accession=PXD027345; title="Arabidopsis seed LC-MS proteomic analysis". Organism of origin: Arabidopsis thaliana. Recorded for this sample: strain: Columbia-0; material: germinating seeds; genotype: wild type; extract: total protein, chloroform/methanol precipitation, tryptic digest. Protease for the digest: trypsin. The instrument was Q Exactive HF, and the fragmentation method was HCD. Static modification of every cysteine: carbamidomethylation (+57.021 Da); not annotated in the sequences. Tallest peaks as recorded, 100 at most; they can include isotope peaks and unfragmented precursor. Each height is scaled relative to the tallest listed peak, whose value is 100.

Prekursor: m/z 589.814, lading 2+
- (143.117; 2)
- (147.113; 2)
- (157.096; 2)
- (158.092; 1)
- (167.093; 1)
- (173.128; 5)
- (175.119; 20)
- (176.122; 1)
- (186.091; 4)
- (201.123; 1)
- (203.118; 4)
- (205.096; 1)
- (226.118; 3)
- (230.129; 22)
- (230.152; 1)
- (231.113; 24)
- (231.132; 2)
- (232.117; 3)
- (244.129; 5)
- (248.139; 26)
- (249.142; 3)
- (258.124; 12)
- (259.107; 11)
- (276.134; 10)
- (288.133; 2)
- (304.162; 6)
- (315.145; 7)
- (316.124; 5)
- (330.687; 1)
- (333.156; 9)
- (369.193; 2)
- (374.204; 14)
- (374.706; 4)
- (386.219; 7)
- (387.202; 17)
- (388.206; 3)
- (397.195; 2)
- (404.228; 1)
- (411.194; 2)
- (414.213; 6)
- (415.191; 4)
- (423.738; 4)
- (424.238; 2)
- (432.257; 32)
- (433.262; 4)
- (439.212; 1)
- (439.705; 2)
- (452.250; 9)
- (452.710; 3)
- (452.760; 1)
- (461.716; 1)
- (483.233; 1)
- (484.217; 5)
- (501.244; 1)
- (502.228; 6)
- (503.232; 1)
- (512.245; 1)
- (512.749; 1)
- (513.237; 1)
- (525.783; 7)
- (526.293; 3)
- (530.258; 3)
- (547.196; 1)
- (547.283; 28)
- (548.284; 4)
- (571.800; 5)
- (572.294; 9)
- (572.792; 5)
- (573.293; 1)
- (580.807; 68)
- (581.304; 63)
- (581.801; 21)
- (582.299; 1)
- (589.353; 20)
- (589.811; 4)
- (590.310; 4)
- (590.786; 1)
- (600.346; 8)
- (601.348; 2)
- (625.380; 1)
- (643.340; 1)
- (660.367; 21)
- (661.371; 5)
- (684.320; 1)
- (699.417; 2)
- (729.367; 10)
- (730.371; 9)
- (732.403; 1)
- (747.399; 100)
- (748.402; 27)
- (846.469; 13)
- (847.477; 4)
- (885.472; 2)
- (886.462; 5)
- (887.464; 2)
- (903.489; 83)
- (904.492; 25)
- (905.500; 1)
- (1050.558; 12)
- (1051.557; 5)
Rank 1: QFGVSIDKER 99%
Mods: none; Intensity explained: 77%; Bond coverage: 9 of 9; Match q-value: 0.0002; Order not shown by the fragments: none
Fragment annotation:
internal GV	157.096
y1-NH3	158.092
internal SI-CO	173.128
y1	175.119
y1 isotope	176.122
internal SI	201.123
internal FG	205.096
internal DK	244.129
a2	248.139
a2 isotope	249.142
b2-H2O	258.124
b2-NH3	259.107
b2	276.134
y2	304.162
b3-H2O	315.145
y5++	330.687
b3	333.156
y6++	374.204
y6++ isotope	374.706
b4-H2O	414.213
y7++	423.738
y7++ isotope	424.238
y3	432.257
y3 isotope	433.262
y8++	452.250
b5-H2O	501.244
b5-NH3	502.228
b5-NH3 isotope	503.232
y9++	525.783
y4-NH3	530.258
y4	547.283
y4 isotope	548.284
precursor-H2O++	580.807
precursor-H2O++ isotope	581.304
precursor-H2O++ 2nd isotope	581.801
precursor-H2O++ 3rd isotope	582.299
precursor++	589.811
precursor++ isotope	590.310
y5-NH3	643.340
y5	660.367
y5 isotope	661.371
y6	747.399
y6 isotope	748.402
y7	846.469
y7 isotope	847.477
y8-H2O	885.472
y8-NH3	886.462
y8-NH3 isotope	887.464
y8	903.489
y8 isotope	904.492
y8 2nd isotope	905.500
y9	1050.558
y9 isotope	1051.557